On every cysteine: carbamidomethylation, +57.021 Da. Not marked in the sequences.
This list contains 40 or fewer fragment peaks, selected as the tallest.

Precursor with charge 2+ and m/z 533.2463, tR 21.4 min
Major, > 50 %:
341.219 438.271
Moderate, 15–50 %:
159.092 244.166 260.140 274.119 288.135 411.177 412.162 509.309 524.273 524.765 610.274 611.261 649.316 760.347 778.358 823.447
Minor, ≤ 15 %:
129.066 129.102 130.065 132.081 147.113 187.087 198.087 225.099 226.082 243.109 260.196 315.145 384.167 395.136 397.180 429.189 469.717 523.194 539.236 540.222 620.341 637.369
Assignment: TWEDGSGSVK (prob. 0.80)
Precursor neutral mass: 1064.478 Da
Peak assignments: y8 at 778.358, a2 at 260.140, immonium W at 159.092, y7 at 649.316, b2 at 288.135, y8-H2O at 760.347, y1 at 147.113, y1-H2O at 129.102

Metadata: The material is from Moorella thermoacetica ATCC 39073. The sample: strain: ATCC 39073. Proteolysis was carried out with trypsin. How were the spectra acquired? On Orbitrap Fusion Lumos, using HCD.